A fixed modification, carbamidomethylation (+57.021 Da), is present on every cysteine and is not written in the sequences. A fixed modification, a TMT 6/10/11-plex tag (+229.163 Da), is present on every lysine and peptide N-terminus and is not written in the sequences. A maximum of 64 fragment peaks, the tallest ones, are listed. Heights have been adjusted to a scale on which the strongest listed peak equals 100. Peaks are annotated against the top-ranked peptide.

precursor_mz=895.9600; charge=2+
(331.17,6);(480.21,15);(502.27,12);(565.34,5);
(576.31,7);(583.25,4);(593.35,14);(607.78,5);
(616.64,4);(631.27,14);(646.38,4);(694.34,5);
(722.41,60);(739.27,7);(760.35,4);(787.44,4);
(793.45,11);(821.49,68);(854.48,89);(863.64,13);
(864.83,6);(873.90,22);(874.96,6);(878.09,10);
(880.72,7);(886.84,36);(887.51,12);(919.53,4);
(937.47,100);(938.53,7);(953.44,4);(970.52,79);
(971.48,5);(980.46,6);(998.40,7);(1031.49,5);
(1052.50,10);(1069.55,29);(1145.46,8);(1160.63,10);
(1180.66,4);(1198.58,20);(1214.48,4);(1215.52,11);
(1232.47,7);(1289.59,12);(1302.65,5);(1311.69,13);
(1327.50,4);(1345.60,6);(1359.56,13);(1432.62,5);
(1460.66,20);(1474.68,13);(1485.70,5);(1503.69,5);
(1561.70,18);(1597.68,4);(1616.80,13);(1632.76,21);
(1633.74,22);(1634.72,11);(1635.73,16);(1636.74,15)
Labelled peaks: 646.38: y(6), 793.45: y(7), 937.47: y(9), 1052.50: y(10), 1215.52: y(11), 1302.65: y(12), 1359.56: y(13), 1460.66: y(14), 331.17: b(1), 576.31: b(4), 739.27: b(5), 854.48: b(6), 998.40: b(8), 1145.46: b(9), 1232.47: b(10), 1345.60: b(11), 1432.62: b(12), 1503.69: b(13), 1616.80: b(14), 919.53: y(9)-H2O, 1198.58: y(11)-NH3, 980.46: b(8)-H2O, 1214.48: b(10)-H2O, 1327.50: b(11)-H2O, 1485.70: b(13)-H2O, 886.84: precursor-H2O++, 938.53: y(9) isotope
Suggested sequence: TTGSYDGSFSLSALR, 0.99
Precursor error: +0.3 ppm
Share of listed intensity explained: 43%
Backbone bonds with an ion: 13 of 14
Source protein: ATR-interacting protein (ATRIP, Q8WXE1)
Species: Homo sapiens
Measured neutral mass: 1789.905 Da
Residues the ladder does not order: G7-S8

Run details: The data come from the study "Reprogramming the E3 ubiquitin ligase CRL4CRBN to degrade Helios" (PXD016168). This one is from Homo sapiens. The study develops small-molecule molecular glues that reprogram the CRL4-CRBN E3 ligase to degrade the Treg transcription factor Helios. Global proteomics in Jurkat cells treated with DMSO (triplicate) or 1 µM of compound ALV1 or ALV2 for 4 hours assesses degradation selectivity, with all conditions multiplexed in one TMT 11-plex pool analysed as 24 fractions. Conditions of this sample: run type: fraction series; strain: Jurkat; material: cells; health: T-cell acute lymphoblastic leukemia cell line; time: 4 hours; tmt channels: vehicle (DMSO) x3, ALV1 1 µM, ALV2 1 µM; fraction: 5. Enzymatic digestion was performed using trypsin. Spectra from Orbitrap Fusion Lumos, fragmentation method CID. Fragment m/z values are accurate only to about 0.5.